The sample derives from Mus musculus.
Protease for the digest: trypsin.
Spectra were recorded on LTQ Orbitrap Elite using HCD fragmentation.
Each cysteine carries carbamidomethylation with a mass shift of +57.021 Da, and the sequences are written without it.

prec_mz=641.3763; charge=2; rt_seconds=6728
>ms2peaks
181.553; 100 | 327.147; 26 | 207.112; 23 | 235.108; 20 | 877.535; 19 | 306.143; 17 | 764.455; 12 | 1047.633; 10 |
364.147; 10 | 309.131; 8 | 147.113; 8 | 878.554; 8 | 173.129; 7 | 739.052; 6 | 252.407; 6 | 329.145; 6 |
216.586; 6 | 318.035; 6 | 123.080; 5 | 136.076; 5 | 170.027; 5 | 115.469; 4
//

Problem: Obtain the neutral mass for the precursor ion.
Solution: It comes to 1280.738 Da, via (m/z − 1.00728) × 2.

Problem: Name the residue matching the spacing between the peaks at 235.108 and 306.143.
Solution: Gap of 71.035 observed, consistent with residue mass 71.037 for alanine (A).

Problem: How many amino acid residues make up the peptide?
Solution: Length: 11 residues.

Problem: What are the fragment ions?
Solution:
* 147.11 = y1
* 764.46 = y6
* 877.54 = y7
* 1047.63 = y9
* 235.11 = b2
* 306.14 = b3
* 207.11 = a2
* 136.08 = Imm-Y

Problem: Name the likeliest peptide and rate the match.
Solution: AYAVLYDIILK [99%]